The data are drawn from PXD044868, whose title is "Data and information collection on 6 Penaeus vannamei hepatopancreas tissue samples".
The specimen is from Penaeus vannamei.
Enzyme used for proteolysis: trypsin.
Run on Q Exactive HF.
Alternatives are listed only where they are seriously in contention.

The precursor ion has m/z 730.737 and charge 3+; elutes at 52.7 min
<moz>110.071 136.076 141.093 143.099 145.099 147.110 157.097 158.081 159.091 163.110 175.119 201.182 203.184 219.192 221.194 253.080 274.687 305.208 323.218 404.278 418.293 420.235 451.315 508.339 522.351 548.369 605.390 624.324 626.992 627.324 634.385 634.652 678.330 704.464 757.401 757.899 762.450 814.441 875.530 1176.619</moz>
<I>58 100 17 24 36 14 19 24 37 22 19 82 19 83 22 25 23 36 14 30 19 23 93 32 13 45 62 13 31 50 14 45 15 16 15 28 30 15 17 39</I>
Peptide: (+304.21)-VMVGALEGDYFVGPK(+304.21) (99%)
Mods: an iTRAQ 8-plex tag on the N-terminus and an iTRAQ 8-plex tag on K15
Calculated mass: 2189.2016 Da
Matched intensity: 36%
Source protein: Beta-centractin (C7M84_019583, A0A423SEE9)
Species: Penaeus vannamei
Measured neutral mass: 2189.189 Da
Order not fixed by the main ion series: M2-V3, G4-A5, E7-D9, Y10-F11
Peak labels:
- imm. Y, 136.076
- y2++, 274.687
- b1, 404.278
- y1, 451.315
- y2, 548.369
- y3, 605.390
- b3, 634.385
- y4, 704.464
- b5, 762.450
- b6, 875.530
- b9, 1176.619